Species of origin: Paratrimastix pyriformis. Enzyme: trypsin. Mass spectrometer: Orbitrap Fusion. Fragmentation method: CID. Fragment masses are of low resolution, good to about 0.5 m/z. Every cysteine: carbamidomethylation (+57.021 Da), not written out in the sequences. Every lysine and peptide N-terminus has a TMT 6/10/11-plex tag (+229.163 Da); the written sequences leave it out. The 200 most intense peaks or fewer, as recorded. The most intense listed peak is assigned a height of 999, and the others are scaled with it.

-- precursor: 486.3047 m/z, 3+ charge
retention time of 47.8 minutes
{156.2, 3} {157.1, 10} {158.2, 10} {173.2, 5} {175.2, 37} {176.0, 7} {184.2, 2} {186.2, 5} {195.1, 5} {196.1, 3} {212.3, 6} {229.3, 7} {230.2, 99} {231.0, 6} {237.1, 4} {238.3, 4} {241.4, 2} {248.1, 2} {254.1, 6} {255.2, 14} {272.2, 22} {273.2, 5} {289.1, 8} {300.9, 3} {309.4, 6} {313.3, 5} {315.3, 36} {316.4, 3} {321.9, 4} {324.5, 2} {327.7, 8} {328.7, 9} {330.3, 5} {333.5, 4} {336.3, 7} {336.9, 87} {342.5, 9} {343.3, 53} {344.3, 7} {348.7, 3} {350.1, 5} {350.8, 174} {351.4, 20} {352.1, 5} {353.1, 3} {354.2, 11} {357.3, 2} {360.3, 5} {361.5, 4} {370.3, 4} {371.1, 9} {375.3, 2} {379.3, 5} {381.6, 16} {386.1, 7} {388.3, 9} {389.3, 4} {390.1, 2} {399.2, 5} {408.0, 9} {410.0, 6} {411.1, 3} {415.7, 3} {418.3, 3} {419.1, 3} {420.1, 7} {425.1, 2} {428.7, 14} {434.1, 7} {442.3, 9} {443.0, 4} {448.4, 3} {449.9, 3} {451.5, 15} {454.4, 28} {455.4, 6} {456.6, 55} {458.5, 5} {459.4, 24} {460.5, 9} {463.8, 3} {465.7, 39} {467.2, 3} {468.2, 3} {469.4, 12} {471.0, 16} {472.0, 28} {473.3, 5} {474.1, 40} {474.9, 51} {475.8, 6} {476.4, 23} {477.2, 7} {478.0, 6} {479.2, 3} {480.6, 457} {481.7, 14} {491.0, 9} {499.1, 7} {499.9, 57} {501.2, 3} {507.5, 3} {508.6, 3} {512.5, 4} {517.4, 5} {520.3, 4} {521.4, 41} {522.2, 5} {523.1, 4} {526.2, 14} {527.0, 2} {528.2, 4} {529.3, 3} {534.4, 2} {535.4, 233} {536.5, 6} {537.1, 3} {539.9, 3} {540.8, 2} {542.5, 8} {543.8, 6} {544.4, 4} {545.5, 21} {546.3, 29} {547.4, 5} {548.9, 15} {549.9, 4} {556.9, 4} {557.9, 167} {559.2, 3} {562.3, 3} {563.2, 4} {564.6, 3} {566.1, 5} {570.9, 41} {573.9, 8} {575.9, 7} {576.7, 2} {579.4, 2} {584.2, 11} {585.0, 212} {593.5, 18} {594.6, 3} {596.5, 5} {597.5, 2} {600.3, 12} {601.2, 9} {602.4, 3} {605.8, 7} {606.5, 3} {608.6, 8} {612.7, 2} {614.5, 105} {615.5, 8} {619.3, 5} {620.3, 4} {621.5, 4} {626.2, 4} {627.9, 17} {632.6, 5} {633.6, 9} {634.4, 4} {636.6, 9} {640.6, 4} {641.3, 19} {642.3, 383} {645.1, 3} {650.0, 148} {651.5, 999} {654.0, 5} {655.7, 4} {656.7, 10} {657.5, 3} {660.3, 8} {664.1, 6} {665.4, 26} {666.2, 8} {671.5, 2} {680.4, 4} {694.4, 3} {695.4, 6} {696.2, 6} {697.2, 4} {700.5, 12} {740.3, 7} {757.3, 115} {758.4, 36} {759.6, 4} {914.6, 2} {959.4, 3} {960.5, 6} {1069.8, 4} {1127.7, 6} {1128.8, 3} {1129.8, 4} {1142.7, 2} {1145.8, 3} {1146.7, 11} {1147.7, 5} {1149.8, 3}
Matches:
* IKPNSAVNR [near certain, 99%]
Formula: C58[13C]8H115N17[15N]2O17
Calculated mass: 1455.8927 Da
Backbone bonds with an ion: 7 of 8
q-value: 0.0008
Protein: aspartyl aminopeptidase (PAPYR_2883, A0ABQ8UV87)
Protein's organism: Paratrimastix pyriformis
Order not shown by the fragments: P3-N4
Peak annotations: 175.2: y1, 230.2: y4 2+, 272.2: y2-NH3, 315.3: a1, 343.3: b1, 350.8: b2 2+, 456.6: b4 2+, 459.4: y4, 460.5: y4 isotope, 480.6: prec-H2O 3+, 499.9: b5 2+, 535.4: b6 2+, 546.3: y5, 547.4: y5 isotope, 557.9: y8 2+, 585.0: b7 2+, 642.3: b8 2+, 757.3: y7, 758.4: y7 isotope